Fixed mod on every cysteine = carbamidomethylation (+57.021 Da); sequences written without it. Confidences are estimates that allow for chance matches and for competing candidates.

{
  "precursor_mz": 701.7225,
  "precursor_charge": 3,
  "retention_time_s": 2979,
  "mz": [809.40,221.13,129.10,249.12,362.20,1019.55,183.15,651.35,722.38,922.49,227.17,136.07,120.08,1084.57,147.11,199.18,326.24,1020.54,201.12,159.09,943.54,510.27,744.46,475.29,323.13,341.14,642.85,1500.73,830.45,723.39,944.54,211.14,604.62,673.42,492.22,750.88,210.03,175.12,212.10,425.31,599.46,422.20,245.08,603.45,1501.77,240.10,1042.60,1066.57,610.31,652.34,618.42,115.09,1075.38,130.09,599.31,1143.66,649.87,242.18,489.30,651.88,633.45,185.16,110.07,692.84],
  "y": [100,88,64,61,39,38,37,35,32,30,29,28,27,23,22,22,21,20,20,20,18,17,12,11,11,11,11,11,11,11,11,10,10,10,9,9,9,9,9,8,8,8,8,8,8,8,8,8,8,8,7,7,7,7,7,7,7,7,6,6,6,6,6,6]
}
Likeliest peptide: TFIIKPAPDTPLSAYELAR [very strong]
Calculated monoisotopic mass: 2102.1412 Da; Explained intensity: 57%; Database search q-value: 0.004; Observed mass: 2102.146 Da; Termini: one end was not made by the enzyme
Ion assignments:
  120.08 immonium F
  136.07 immonium Y
  175.12 y1
  183.15 PL-CO internal
  199.18 II-CO internal
  201.12 LS internal
  211.14 PL internal
  221.13 a2
  227.17 II internal
  242.18 IK internal
  249.12 b2
  362.20 b3
  475.29 b4
  510.27 y9++
  651.35 y5
  722.38 y6
  750.88 y14++
  809.40 y7
  922.49 y8
  1019.55 y9

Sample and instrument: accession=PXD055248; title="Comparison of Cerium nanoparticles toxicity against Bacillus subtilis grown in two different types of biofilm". The sample analysed here came from Bacillus subtilis. Experimental condition: strain: NCIB3610. Cleaved with trypsin. Tandem mass spectra were obtained on Q Exactive.